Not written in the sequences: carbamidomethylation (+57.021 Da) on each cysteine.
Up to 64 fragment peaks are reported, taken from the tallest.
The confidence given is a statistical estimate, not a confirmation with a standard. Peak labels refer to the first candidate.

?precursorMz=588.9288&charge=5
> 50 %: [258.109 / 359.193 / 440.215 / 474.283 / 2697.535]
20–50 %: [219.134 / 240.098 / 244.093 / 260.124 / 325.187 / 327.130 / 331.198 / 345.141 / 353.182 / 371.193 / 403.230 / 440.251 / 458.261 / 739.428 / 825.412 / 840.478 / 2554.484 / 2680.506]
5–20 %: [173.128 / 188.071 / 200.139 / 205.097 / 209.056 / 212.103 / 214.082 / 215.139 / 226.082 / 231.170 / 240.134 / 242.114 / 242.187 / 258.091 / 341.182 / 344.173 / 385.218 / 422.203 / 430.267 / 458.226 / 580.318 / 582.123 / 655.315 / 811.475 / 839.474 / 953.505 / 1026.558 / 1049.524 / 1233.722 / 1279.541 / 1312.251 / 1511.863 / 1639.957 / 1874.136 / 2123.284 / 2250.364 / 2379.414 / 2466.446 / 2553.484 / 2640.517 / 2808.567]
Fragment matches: 219.134 y2, 226.082 b2-H2O, 244.093 b2, 458.261 internal SEKI, 811.475 y14-H2O^2+, 825.412 y7, 953.505 y8, 1233.722 y21^2+, 1312.251 y23-NH3^2+, 1511.863 y13, 1639.957 y14, 2250.364 y19, 2379.414 y20, 2466.446 y21, 2553.484 y22, 2640.517 y23, 2680.506 y24-NH3, 2697.535 y24, 2808.567 y25-NH3
Best candidate: DQGSSSEKIQKLKIAKVFKNSKYNSL [good]
Modifications: none
Elemental formula: C130H218N36O41
Monoisotopic mass: 2939.6080 Da
Mass error: -0.1 ppm
Share of listed intensity explained: 27%
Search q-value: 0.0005
Protein: Chymotrypsinogen A (P00766)
Position in protein: 72-97
Organism: Bos taurus
Neutral mass: 2939.608 Da
Order not shown by the fragments: D1-Q2, K8-L12, I14-F18, N20-N24, S25-L26

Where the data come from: Source species: Caenorhabditis elegans. The sample: strain: syp-4::ha(ie29); gfp::cosa-1(meIs8); genotype: HA-tagged SYP-4, GFP-tagged COSA-1; material: meiotic nuclei from germline; time: young adult (48 hours after L1); medium: peptone-enriched nematode growth medium with E. coli OP50; treatment: bait: anti-HA antibody (SYP-4::HA); extract: anti-HA immunoprecipitation, in-gel digestion. Digested with chymotrypsin.